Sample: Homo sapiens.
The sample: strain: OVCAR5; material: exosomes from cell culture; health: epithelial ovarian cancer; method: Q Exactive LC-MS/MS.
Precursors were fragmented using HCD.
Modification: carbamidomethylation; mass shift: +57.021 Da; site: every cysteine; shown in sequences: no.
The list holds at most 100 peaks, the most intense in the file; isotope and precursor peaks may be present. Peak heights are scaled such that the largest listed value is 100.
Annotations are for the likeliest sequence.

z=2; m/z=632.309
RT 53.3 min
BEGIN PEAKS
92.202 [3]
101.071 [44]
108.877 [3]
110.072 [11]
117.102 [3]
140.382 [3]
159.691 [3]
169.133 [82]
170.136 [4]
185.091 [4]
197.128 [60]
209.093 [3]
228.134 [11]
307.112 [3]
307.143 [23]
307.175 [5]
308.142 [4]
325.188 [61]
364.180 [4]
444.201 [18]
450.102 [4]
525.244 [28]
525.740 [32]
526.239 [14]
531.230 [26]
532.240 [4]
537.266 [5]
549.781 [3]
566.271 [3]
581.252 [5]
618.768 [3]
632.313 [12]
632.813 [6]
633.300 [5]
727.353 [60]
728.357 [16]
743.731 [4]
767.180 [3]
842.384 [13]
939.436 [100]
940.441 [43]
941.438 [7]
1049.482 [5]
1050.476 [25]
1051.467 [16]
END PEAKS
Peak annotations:
307.143,y2
444.201,y3
531.230,y4
727.353,y6
364.180,y6++
842.384,y7
939.436,y8
197.128,b2
325.188,b3
537.266,b5
1049.482,y9-H2O
1050.476,y9-NH3
525.244,y9-H2O++
525.740,y9-NH3++
307.175,b3-H2O
169.133,a2
632.313,precursor++
228.134,int VQ
581.252,int PVSHC
633.300,int PDPVSH
101.071,imm Q
110.072,imm H
170.136,a2 13C
526.239,y9-NH3++ 13C
632.813,precursor++ 13C
728.357,y6 13C
940.441,y8 13C
941.438,y8 13C2
Peptide: PVQPDPVSHCK
Confidence: very strong
Mods: only the fixed ones
Monoisotopic mass: 1262.6078 Da
Bonds covered: 7 of 10
Protein's organism: Homo sapiens
Observed mass: 1262.603 Da
Stretches of unproven order: P1-V2, P6-V7, C10-K11